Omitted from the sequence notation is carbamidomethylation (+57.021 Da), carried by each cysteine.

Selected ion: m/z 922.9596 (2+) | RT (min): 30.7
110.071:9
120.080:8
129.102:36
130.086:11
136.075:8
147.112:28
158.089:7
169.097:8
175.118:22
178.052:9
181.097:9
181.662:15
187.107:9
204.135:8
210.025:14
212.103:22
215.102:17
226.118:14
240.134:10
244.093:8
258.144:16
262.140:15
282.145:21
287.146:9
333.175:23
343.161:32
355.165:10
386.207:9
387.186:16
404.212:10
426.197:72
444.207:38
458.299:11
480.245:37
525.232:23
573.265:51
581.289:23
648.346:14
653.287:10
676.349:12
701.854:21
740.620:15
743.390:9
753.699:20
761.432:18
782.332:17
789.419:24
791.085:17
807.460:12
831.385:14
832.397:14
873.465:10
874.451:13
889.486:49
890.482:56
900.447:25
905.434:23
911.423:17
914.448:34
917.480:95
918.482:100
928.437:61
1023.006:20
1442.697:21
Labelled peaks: b8+i = 918.482, b8 = 917.480, y8 = 928.437, a8+i = 890.482, a8 = 889.486, y1-H2O = 129.102, precursor-NH3(2+) = 914.448, y1 = 147.112, b8-NH3 = 900.447, b7 = 789.419, internal PPSQD = 525.232, internal PPS = 282.145, a7 = 761.432, y8-NH3 = 911.423, y3-NH3 = 387.186, y2-H2O = 258.144, a6 = 648.346, y7 = 831.385, b6 = 676.349, y1-NH3 = 130.086, y3 = 404.212, internal PPSQDQ = 653.287, y3-H2O = 386.207, b2-NH3 = 287.146, imm(F) = 120.080
ID: RFSEGVLQPPSQDQEK
Probability correct: 0.90
Mods: none | Chemical formula: C79H125N23O28 | Explained intensity: 50% | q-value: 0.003 | Precursor neutral mass: 1843.905 Da

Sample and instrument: Sample origin: Mus musculus. Recorded for this sample: material: keratinocytes; genotype: Cre-inducible TurboID-MAP3K1 transgenic. Proteins were subjected to digestion with trypsin. Spectra were acquired by HCD fragmentation; the instrument was Orbitrap Eclipse.